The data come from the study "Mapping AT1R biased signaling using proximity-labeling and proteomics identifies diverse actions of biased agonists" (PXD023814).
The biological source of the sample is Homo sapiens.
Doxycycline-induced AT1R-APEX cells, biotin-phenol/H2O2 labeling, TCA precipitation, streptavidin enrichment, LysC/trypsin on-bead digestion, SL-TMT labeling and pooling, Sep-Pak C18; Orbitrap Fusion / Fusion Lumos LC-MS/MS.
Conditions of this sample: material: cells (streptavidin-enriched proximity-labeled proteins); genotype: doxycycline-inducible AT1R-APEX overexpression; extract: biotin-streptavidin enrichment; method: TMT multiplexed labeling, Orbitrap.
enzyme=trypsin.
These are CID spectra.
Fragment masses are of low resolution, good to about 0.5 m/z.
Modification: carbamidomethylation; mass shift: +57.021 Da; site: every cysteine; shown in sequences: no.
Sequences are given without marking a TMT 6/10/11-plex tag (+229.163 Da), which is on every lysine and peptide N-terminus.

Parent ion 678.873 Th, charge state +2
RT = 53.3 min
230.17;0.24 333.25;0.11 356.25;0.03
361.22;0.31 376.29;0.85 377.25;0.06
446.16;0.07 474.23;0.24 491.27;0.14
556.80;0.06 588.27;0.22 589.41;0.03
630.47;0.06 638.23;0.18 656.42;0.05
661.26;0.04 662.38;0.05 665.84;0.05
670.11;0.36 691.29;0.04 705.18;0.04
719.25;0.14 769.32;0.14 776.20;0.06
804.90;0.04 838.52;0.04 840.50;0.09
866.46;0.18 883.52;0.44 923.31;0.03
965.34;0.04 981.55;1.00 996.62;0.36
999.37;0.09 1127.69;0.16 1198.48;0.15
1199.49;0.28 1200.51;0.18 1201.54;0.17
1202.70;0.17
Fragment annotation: y1 +K 376.29 | y2 +D 491.27 | y3 +F 638.23 | y4 +M 769.32 | y5 +N 883.52 | y6 +I 996.62 | b1 +M 361.22 | b2 +I 474.23 | b3 +N 588.27 | b4 +M 719.25 | b5 +F 866.46 | b6 +D 981.55 | a1 333.25 | a2 446.16 | a4 691.29 | a5 838.52 | precursor-H2O^2+ 670.11 | y1 isotope 377.25 | b3 isotope 589.41
Candidate: MINMFDK 99%
PTMs: only the fixed ones | Formula: C55[13C]8H103N11[15N]2O15S2 | Matched intensity: 70% | Backbone bonds with an ion: 6 of 6 | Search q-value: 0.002 | Protein match: Peflin (PEF1, Q9UBV8) | Location: 159-165 | Peptide ends: one end was not made by the enzyme | Stretches of unproven order: none